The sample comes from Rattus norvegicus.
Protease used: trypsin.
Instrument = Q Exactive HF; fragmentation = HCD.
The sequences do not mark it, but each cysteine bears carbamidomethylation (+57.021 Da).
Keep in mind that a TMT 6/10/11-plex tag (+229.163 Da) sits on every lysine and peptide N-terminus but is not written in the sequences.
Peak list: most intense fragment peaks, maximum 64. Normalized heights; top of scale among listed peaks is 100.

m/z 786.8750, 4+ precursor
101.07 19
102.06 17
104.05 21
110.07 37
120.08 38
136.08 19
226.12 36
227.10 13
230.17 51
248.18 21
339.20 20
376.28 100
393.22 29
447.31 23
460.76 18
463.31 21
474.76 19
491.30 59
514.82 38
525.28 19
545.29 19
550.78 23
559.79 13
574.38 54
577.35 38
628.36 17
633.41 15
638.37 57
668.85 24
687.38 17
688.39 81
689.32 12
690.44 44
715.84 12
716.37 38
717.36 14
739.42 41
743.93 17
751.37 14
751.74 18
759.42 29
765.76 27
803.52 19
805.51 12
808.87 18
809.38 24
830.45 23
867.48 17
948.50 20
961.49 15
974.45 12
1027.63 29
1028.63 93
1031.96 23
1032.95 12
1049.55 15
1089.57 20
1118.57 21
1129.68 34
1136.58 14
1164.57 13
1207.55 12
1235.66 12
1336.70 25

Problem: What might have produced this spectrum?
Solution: MWFDNQIHEADTTEDQSGATFDK (secure)

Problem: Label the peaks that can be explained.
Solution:
- y1, 376.28
- y2, 491.30
- y3, 638.37
- tag ion, 230.17
- y4, 739.42
- immonium F, 120.08
- immonium H, 110.07
- b4, 809.38
- b15^2, 1031.96
- immonium M, 104.05
- immonium Q, 101.07
- b11^2, 808.87
- immonium E, 102.06
- y6, 867.48
- a7, 1136.58
- b10^2, 751.37
- b7, 1164.57
- b14^2, 974.45
- b9^2, 715.84

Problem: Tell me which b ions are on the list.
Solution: b4, b7, b9, b10, b11, b14 and b15.

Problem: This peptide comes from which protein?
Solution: Sodium/potassium-transporting ATPase subunit alpha-2 (Atp1a2, P06686), residues 389 to 411.

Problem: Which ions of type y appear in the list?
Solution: y1, y2, y3, y4 and y6.

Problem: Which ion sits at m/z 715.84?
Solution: m/z 715.84 is labelled b9^2, which refers to the first 9 residues (MWFDNQIHE), charge 2+.